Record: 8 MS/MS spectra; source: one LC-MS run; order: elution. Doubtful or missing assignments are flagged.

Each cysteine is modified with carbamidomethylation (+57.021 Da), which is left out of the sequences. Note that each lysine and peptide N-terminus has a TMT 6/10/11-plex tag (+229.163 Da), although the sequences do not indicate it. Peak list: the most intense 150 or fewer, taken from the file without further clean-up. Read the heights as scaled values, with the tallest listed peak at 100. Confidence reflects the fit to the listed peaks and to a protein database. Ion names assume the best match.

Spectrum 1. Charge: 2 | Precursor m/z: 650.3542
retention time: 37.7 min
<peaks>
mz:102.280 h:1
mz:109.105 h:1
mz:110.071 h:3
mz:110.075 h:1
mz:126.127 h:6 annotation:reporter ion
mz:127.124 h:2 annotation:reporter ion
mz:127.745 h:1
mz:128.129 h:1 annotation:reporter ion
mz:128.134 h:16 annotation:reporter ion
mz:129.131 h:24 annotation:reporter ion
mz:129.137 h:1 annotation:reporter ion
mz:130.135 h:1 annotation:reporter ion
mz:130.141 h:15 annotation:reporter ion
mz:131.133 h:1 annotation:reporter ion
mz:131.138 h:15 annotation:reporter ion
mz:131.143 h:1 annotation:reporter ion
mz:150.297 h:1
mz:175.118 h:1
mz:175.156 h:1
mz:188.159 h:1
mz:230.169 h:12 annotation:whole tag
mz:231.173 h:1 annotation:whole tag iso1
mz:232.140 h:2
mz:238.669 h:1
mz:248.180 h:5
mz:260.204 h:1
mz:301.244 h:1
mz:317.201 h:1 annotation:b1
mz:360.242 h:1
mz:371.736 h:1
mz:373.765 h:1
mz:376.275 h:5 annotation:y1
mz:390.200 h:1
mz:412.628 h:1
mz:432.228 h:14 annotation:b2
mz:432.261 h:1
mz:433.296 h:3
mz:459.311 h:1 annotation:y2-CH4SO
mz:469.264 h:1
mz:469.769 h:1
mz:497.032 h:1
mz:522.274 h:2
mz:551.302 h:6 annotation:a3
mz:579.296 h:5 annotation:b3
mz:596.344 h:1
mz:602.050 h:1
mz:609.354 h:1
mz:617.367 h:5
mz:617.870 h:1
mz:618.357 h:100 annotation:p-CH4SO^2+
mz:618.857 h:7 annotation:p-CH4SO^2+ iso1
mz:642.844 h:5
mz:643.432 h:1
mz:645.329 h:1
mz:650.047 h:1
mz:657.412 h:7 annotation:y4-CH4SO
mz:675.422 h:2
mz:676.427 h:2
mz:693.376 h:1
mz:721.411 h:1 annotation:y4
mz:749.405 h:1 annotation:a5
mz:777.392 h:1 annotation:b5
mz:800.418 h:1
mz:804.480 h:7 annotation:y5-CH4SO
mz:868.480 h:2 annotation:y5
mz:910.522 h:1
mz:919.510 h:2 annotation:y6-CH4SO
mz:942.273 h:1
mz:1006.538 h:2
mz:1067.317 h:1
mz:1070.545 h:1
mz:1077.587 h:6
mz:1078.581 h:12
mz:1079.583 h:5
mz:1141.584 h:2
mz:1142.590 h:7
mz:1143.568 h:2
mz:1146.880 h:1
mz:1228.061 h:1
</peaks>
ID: SDFPTM[+15.9949]K
Confidence in the match: 90%
Alternatives: none found
Matched intensity: 72%
Protein's organism: Felis catus

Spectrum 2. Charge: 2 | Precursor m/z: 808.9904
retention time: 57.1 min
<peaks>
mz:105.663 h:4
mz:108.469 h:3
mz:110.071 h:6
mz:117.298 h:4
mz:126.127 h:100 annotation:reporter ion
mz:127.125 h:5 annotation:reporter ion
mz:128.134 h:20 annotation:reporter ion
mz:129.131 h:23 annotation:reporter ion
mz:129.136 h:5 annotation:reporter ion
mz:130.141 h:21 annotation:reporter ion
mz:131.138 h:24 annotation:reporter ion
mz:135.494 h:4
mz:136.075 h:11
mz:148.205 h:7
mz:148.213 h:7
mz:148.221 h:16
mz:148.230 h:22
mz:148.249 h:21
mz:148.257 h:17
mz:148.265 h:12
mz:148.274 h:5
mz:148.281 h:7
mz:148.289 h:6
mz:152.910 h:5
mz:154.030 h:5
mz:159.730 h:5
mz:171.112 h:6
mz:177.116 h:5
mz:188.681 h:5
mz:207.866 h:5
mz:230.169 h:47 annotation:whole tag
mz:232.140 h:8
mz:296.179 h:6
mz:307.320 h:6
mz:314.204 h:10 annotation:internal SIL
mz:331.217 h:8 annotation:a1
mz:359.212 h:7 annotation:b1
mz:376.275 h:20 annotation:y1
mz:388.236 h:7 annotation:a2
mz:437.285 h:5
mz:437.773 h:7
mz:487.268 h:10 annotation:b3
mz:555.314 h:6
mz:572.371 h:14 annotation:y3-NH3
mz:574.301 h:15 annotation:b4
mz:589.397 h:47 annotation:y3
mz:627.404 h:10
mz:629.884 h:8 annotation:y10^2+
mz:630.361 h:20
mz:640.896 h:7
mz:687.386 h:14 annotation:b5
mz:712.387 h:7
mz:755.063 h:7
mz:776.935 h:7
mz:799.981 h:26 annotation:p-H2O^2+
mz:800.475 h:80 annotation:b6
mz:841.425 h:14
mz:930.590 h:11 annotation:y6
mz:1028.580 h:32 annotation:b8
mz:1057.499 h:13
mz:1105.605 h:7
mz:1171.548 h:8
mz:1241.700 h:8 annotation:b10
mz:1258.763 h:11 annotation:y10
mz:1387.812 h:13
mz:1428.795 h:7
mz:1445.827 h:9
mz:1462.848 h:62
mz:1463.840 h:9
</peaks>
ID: EGASILLDGRK
Confidence in the match: 99%
Alternatives: none found
Matched intensity: 57%
Protein's organism: Felis catus

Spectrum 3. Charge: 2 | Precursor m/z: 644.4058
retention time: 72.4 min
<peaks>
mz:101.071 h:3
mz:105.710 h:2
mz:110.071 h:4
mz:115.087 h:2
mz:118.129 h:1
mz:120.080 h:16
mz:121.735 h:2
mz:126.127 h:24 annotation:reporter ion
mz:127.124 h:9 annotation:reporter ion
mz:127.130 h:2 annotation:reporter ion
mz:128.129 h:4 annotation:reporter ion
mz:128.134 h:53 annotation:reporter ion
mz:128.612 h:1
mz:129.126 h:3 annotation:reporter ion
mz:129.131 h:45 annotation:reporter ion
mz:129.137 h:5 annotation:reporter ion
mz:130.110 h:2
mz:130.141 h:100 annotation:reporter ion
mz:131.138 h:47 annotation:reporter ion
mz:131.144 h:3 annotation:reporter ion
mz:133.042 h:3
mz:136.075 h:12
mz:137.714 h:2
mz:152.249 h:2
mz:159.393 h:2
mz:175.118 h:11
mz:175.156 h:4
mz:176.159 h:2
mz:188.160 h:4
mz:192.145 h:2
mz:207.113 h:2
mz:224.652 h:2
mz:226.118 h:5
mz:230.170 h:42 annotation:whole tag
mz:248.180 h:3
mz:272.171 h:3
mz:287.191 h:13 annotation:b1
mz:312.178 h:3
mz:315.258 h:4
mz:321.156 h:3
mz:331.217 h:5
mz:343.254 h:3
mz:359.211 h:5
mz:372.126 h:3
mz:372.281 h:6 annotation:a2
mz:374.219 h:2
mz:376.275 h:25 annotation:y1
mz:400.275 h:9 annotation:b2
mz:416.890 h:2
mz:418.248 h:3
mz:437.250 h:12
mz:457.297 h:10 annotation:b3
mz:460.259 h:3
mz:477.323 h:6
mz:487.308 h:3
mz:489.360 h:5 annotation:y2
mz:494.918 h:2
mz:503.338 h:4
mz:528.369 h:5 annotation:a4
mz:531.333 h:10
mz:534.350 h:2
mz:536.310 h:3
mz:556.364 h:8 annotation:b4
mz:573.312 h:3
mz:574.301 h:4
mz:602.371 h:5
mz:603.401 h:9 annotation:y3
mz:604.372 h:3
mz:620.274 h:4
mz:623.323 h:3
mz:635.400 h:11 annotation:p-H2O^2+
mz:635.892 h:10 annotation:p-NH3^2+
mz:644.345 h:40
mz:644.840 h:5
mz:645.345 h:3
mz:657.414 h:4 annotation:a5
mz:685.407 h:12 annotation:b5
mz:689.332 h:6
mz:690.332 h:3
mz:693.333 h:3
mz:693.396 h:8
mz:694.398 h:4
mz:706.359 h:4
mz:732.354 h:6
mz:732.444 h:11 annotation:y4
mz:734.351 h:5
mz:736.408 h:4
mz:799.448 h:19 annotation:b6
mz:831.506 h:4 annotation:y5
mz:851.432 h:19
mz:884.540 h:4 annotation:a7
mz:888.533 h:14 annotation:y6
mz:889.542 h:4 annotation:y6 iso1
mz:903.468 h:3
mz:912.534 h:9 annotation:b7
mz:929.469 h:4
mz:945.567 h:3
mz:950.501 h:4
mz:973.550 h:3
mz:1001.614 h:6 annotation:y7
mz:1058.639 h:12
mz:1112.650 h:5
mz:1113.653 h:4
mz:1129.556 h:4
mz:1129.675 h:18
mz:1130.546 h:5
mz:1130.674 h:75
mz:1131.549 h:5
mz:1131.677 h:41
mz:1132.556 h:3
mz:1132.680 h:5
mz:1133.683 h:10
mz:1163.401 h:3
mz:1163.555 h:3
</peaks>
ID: GLGVENLK
Confidence in the match: 99%
Alternatives: none found
Matched intensity: 51%
Protein's organism: Felis catus

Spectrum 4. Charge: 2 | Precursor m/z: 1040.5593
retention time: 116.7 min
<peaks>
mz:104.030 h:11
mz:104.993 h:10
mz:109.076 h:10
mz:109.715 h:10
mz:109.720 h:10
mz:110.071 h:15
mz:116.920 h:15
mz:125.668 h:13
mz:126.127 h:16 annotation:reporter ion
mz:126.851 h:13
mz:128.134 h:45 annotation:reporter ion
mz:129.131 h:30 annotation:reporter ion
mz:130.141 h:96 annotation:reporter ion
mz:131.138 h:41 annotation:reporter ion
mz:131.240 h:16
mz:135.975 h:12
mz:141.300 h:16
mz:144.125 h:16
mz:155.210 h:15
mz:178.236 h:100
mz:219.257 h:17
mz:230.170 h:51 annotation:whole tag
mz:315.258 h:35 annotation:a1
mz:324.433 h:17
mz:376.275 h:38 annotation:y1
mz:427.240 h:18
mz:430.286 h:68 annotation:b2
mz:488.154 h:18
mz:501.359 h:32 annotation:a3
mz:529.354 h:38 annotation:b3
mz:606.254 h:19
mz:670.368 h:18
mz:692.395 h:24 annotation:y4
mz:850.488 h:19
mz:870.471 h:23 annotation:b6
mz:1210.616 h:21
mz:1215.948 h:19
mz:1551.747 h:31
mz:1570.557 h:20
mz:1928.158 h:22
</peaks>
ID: ISVPEDIYNQGCVK
Confidence in the match: 90%
Alternatives: none found
Matched intensity: 51%
Protein's organism: Felis catus

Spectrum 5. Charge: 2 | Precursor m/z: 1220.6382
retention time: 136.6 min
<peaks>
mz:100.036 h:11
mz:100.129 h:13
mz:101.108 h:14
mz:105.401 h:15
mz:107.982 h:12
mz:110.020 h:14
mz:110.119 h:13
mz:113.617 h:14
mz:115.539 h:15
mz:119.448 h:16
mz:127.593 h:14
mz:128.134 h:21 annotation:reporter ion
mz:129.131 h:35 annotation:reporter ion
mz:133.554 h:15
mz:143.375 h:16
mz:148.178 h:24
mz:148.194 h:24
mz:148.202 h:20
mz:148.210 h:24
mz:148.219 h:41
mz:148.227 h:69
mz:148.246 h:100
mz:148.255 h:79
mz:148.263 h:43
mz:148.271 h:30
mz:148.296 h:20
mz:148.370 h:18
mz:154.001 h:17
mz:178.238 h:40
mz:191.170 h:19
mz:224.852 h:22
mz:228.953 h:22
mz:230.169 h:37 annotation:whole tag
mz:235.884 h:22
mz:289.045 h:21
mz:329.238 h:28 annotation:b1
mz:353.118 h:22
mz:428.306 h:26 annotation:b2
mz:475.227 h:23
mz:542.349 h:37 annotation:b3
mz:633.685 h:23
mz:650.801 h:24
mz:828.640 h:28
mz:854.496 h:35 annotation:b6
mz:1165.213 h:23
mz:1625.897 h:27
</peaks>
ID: VVNPTNTIPGFLNSAPSPDDR
Confidence in the match: 60%
Alternatives: none found

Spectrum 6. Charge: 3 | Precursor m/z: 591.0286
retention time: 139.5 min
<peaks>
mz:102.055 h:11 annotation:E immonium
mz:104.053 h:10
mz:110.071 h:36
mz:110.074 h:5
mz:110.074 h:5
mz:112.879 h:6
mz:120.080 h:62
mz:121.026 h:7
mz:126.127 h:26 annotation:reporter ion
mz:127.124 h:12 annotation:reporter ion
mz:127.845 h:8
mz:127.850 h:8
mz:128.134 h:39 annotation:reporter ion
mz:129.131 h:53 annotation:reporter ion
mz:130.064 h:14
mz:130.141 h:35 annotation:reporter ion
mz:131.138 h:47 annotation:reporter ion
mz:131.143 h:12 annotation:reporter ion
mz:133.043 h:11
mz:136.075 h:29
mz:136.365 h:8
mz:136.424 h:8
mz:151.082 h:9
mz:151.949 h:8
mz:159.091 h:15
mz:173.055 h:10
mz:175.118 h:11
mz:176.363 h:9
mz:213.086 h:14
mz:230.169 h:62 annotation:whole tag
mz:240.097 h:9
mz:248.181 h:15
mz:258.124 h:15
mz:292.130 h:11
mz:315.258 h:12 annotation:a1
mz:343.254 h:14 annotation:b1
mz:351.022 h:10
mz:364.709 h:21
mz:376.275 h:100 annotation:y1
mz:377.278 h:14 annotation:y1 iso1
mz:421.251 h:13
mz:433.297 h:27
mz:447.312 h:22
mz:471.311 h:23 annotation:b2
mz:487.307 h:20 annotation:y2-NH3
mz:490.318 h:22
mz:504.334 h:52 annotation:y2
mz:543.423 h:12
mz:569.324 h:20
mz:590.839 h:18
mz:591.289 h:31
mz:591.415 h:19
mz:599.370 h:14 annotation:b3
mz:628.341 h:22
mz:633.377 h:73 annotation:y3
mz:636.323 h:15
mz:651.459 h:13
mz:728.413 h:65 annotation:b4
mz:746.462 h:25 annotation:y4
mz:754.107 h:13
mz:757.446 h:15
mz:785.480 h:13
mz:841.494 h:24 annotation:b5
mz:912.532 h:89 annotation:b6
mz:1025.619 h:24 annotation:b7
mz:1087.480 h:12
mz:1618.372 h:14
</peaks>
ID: LQQELALIEQK
Confidence in the match: 99%
Alternatives: none found
Matched intensity: 56%
Protein's organism: Felis catus

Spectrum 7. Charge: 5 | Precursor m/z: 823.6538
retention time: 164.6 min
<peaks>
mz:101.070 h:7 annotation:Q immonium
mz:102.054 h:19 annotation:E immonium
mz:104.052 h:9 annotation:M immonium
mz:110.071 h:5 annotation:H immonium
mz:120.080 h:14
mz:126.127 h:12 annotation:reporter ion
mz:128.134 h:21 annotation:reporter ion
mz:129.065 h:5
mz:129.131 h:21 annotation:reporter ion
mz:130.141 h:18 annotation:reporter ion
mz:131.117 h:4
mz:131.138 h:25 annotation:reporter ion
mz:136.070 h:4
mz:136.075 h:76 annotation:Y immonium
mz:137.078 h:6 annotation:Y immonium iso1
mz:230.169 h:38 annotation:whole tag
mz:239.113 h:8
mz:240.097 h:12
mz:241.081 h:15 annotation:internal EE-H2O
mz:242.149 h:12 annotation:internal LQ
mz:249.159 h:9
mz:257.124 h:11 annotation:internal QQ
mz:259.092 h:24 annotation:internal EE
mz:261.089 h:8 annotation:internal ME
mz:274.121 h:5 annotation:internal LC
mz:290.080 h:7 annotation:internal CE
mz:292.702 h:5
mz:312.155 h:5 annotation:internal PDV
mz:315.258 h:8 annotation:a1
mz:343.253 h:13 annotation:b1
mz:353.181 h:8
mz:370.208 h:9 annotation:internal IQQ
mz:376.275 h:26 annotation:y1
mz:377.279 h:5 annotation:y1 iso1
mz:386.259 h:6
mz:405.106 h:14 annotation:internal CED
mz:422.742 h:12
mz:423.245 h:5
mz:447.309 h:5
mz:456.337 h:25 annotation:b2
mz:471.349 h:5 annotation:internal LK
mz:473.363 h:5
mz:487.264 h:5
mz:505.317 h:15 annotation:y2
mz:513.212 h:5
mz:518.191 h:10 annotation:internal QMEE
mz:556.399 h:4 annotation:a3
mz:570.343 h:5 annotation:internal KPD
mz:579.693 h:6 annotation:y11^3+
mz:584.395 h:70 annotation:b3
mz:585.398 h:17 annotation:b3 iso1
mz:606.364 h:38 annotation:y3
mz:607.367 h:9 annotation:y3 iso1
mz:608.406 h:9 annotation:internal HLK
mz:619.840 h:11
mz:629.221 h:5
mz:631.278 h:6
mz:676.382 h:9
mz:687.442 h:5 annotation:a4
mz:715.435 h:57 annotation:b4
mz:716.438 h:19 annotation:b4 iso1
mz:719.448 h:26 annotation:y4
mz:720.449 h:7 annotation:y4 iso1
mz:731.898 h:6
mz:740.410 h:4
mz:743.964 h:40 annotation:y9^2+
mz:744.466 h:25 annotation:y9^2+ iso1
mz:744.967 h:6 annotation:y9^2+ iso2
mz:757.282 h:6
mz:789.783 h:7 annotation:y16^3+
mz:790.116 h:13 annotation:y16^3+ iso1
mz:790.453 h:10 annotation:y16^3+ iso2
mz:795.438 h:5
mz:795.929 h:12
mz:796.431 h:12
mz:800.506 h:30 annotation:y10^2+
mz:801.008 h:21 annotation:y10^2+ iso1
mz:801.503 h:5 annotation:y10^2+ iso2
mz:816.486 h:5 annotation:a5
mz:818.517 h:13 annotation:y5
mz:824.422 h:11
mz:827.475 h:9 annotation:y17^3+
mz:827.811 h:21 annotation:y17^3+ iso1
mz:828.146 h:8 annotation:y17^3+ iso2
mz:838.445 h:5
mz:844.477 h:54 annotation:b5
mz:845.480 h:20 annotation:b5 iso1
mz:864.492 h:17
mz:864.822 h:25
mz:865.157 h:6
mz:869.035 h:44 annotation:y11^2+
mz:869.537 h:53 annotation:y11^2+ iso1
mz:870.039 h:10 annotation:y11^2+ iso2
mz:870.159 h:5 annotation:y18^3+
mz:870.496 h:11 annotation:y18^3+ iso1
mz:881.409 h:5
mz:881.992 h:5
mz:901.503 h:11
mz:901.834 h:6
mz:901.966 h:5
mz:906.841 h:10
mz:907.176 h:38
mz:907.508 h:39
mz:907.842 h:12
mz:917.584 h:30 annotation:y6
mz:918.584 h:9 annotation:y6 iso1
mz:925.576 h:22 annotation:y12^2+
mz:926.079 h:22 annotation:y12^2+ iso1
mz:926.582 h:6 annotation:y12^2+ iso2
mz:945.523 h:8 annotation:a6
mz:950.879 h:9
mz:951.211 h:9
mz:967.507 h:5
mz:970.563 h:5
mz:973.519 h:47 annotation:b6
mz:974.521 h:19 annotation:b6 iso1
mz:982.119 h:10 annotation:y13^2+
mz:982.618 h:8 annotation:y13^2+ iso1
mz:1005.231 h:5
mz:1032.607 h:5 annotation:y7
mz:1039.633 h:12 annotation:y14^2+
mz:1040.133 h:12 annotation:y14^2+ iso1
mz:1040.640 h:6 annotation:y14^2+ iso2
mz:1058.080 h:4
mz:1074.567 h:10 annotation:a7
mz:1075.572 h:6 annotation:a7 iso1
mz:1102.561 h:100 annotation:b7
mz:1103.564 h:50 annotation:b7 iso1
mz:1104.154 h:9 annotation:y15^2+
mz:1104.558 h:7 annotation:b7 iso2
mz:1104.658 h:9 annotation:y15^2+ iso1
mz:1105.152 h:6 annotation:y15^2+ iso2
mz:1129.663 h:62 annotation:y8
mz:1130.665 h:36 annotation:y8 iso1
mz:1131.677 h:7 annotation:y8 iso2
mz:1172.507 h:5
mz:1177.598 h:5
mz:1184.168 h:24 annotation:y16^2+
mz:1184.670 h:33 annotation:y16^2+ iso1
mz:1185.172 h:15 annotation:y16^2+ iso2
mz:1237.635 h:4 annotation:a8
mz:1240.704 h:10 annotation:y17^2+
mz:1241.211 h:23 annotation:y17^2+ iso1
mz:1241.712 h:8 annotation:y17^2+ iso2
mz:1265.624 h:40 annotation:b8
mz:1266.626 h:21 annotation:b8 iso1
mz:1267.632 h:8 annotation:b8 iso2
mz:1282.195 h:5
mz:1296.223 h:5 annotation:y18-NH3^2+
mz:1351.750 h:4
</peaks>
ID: ILQMEEEYIQQLCEDIIHLKPDVVITEK
Confidence in the match: 99%
Alternatives: none found
Matched intensity: 81%
Protein's organism: Felis catus

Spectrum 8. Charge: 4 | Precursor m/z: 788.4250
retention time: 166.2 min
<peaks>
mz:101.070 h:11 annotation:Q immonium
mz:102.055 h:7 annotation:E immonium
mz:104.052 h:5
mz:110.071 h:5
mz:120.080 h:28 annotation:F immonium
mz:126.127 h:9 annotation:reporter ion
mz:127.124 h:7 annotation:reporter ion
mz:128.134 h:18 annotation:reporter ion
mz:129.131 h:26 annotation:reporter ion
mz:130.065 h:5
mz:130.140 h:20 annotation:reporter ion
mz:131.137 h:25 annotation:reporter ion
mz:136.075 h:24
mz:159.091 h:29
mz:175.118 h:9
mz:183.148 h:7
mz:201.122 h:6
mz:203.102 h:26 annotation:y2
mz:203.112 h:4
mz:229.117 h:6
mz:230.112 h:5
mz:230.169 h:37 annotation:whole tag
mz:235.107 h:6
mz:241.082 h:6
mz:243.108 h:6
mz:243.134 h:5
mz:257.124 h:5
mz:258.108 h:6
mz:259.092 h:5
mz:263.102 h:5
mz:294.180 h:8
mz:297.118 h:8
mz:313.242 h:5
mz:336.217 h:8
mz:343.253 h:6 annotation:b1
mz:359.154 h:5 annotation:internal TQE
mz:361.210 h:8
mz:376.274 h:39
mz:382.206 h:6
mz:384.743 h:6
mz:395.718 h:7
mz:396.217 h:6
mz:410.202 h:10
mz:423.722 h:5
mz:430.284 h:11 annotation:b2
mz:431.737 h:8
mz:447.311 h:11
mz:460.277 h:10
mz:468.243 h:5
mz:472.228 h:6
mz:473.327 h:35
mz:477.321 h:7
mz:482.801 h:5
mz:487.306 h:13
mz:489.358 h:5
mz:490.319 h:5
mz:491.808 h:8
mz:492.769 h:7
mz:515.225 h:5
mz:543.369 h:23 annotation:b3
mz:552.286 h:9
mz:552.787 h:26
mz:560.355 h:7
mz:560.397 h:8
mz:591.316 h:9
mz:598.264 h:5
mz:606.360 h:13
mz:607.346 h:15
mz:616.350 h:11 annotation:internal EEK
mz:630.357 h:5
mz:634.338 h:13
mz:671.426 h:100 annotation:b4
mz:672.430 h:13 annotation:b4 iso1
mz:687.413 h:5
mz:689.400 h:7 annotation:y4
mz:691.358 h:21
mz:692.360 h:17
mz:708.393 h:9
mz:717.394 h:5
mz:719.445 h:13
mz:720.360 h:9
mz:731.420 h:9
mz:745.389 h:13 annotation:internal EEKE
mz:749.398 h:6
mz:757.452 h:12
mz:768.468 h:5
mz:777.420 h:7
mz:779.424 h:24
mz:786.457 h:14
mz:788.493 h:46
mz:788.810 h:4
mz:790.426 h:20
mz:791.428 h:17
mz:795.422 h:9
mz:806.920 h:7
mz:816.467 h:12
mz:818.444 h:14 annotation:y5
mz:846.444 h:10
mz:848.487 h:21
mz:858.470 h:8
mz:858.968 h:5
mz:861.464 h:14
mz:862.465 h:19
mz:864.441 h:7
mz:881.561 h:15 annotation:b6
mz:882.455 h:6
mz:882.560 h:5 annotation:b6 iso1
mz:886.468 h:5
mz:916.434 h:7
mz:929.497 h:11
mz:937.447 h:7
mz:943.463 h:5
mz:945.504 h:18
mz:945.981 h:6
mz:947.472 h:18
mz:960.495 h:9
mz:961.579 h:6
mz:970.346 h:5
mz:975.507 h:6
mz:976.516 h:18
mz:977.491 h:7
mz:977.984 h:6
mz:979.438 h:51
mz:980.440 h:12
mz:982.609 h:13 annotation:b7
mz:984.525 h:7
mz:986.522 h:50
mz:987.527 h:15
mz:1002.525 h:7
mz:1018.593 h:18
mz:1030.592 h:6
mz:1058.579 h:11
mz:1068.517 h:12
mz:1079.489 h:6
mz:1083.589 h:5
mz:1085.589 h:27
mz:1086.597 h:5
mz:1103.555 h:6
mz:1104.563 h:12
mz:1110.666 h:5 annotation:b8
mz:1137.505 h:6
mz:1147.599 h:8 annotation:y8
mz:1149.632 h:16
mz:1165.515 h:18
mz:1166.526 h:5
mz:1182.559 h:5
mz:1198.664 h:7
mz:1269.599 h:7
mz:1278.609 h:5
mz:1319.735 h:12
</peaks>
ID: LSIQPLTQEEFDFILSLEEKEPS
Confidence in the match: 99%
Alternatives: none found
Matched intensity: 26%
Protein's organism: Felis catus

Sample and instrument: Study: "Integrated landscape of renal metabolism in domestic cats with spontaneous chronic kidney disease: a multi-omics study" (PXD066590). Sample source (organism): Felis catus. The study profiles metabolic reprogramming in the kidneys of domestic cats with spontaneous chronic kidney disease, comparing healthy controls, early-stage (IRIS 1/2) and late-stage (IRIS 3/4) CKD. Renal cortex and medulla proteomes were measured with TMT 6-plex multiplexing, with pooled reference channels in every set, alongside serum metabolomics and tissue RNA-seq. Conditions of this sample: material: kidney cortex. Proteins were digested with trypsin. The instrument used was Orbitrap Fusion Lumos.